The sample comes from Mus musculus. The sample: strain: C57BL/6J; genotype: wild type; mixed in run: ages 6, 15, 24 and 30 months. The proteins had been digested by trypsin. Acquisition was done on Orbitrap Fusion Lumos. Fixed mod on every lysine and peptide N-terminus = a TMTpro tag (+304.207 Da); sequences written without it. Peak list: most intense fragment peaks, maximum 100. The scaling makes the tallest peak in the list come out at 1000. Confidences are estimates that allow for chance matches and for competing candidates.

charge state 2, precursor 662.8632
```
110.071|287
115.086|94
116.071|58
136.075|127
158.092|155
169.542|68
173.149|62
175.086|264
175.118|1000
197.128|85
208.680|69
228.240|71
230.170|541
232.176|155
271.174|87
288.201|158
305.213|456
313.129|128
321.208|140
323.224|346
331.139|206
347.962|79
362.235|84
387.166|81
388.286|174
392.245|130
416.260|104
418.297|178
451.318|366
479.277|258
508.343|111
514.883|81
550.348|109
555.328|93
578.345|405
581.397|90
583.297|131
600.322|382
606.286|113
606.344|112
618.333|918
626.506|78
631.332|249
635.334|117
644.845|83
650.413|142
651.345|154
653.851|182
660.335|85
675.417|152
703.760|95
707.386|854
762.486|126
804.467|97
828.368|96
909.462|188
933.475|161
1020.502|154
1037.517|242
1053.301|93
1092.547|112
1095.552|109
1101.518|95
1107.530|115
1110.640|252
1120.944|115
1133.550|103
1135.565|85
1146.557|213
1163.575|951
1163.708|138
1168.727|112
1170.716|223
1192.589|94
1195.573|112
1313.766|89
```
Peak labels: 158.092 (y1-NH3) | 175.118 (y1) | 271.174 (y2-NH3) | 288.201 (y2) | 305.213 (tag ion) | 392.245 (b1) | 416.260 (y3) | 479.277 (b2) | 550.348 (a3) | 578.345 (b3) | 600.322 (y4-H2O) | 618.333 (y4) | 653.851 (parent-H2O^2) | 707.386 (b4) | 909.462 (b5) | 933.475 (y7) | 1037.517 (b6)
Likeliest peptide: SSVEW[+15.9949]QIR, 90%
Formula: C52[13C]7H94N14[15N]2O18
Protein match: Argininosuccinate lyase (Asl, Q91YI0)
Taxon: Mus musculus
Order not shown by the fragments: none